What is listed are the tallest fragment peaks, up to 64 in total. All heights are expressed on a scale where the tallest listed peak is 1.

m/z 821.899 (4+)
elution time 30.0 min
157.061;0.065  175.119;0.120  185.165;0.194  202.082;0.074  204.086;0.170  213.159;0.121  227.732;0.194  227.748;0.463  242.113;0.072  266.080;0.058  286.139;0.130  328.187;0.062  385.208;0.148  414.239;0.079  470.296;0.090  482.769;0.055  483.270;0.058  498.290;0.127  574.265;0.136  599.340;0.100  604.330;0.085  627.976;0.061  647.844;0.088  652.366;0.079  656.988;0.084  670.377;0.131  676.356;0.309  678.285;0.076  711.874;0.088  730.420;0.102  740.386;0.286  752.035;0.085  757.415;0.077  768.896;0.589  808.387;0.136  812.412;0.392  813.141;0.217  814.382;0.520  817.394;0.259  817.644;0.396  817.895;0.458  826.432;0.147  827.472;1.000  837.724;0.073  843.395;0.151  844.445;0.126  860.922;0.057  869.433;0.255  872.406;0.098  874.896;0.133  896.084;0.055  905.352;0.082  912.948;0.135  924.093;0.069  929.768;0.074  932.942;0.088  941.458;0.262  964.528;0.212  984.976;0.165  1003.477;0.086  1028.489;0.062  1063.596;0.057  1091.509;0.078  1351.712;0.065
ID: VLDGLTASSPGSGSSSGSNSGGAGSGSVHPGGTAGVLR
Chance of being right: 99%
Next best: none found
Chemical formula: C132H218N44O54
Intensity explained: 81%
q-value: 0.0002
Observed mass: 3283.567 Da
Assigned peaks: 175.12 [y1+], 730.42 [y8+], 827.47 [y9+], 414.24 [y9++], 964.53 [y10+], 482.77 [y10++], 1063.60 [y11+], 604.33 [y13++], 647.84 [y14++], 1351.71 [y15+], 676.36 [y15++], 711.87 [y16++], 740.39 [y17++], 768.90 [y18++], 812.41 [y19++], 869.43 [y20++], 912.95 [y21++], 941.46 [y22++], 627.98 [y22+++], 984.98 [y23++], 656.99 [y23+++], 1028.49 [y24++], 814.38 [y29+++], 843.40 [y30+++], 872.41 [y31+++], 896.08 [y32+++], 929.77 [y33+++], 213.16 [b2+], 328.19 [b3+], 385.21 [b4+], 498.29 [b5+], 599.34 [b6+], 670.38 [b7+], 757.42 [b8+], 844.45 [b9+], 860.92 [y20-NH3++], 932.94 [y22-NH3++], 1091.51 [y26-H2O++], 652.37 [b7-H2O+], 826.43 [b9-H2O+], 185.17 [a2+], 470.30 [a5+], 817.39 [p-H2O++++], 817.64 [p-NH3++++], 202.08 [int(SN)], 242.11 [int(SPG)], 286.14 [int(LDG)], 483.27 [y10++ M+1], 817.90 [p-NH3++++ M+1]

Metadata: Protease used: trypsin. The experiment used HCD for fragmentation.